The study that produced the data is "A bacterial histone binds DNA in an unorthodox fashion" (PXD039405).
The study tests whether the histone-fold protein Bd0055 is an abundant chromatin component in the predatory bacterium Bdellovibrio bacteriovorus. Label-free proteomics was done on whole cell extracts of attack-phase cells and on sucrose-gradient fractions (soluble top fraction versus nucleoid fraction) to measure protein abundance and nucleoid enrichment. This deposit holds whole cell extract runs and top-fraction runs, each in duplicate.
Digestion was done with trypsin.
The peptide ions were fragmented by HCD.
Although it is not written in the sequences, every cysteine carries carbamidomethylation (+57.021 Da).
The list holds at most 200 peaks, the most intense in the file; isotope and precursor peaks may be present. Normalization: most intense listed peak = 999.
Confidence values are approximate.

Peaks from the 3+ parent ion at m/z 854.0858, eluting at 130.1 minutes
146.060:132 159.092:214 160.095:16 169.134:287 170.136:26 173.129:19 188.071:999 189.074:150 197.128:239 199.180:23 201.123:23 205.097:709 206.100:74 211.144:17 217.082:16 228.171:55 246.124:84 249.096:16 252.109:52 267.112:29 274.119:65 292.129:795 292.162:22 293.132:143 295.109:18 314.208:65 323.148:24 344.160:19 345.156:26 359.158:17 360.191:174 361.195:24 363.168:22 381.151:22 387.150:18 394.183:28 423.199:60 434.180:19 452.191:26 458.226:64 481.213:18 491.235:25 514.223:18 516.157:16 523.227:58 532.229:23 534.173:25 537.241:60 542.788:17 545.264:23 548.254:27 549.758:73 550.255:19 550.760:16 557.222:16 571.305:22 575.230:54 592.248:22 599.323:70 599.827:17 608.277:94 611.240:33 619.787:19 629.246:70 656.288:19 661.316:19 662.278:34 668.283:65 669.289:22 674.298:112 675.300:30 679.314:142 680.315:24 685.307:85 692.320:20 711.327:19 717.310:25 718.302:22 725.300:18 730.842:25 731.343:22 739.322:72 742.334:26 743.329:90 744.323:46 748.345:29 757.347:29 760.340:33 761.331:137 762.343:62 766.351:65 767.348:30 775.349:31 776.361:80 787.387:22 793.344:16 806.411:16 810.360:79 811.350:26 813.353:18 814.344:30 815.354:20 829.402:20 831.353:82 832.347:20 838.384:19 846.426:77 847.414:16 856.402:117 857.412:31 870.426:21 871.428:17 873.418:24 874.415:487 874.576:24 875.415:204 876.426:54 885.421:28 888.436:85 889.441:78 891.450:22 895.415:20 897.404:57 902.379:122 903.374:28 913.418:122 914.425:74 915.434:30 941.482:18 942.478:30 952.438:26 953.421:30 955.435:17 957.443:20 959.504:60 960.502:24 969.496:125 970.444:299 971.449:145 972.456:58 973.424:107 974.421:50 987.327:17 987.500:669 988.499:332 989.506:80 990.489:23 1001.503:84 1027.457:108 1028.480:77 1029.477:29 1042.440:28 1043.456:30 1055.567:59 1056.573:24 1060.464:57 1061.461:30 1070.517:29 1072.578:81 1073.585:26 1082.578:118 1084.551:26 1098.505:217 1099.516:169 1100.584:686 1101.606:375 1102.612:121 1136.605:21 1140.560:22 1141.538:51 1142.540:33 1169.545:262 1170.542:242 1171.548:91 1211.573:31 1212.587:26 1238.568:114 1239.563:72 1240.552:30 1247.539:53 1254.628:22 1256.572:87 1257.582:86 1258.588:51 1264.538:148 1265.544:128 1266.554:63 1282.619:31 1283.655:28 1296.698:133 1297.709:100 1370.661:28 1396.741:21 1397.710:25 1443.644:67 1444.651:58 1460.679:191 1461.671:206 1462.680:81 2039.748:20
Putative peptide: VKDDSESLLLPVYMGVEHNAASW
Confidence: 0.99
Next best: none
Modifications: none | Elemental formula: C114H174N28O37S | Theoretical neutral mass: 2559.2315 Da | Mass error: +1.6 ppm | Cleavages seen: 18 of 22 | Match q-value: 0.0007 | From protein: Major outer membrane protein (Bd0427, Q6MQN4) | Protein positions: 259-281 | Neutral mass: 2559.236 Da | Peptide ends: one end was not made by the enzyme
Ions assigned: y2 292.129 | y1 205.097 | b10 1100.584 | b9 987.500 | b8 874.415 | b9 M+1 988.499 | y9 970.444 | internal PV-28 169.134 | internal PV 197.128 | Imm-W 159.092 | y13 M+1 1461.671 | b8 M+1 875.415 | y13 1460.679 | internal PVY 360.191 | y11 1264.538 | y9 M+1 971.449 | y2 M+1 293.132 | b7 761.331 | b12 1296.698 | y11 M+1 1265.544 | b9-18 969.496 | y8 913.418 | b10-18 1082.578 | b8-18 856.402 | b6 674.298 | b12 M+1 1297.709 | b7-18 743.329 | y6 685.307 | y13 M+2 1462.680 | b9 M+2 989.506 | a8 846.426 | y8 M+1 914.425 | y1 M+1 206.100 | b11^2+ 599.323 | y13-17 1443.644 | y2-18 274.119 | y6-17 668.283 | internal SLL 314.208 | b4 458.226 | y11 M+2 1266.554 | a9 959.504 | internal GVEH 423.199 | y13-17 M+1 1444.651 | y9 M+2 972.456 | b2 228.171 | b8 M+2 876.426 | internal HN 252.109 | b8-18 M+1 857.412 | b6 M+1 675.300 | y7 814.344 | y8 M+2 915.434 | y9-17 953.421 | internal VYM 394.183 | y5 548.254 | internal PV-28 M+1 170.136 | internal EHNA 452.191 | y9-18 952.438 | y3-18 345.156 | y13^2+ 730.842 | internal PVYM 491.235 | internal PVY M+1 361.195 | a9 M+1 960.502 | internal HNA 323.148 | b5 545.264 | internal SL 201.123 | y14^2+ 787.387 | y6-17 M+1 669.289 | internal EHN 381.151 | y13^2+ M+1 731.343 | y3 363.168 | y16-18^2+ 891.450 | y7 M+1 815.354 | y8-18 895.415 | internal NAAS 344.160 | internal SL-28 173.129 | b6-18 656.288 | internal YM 295.109 | b2-17 211.144 | b11^2+ M+1 599.827 | internal KDD 359.158 | internal SE 217.082 | Imm-W M+1 160.095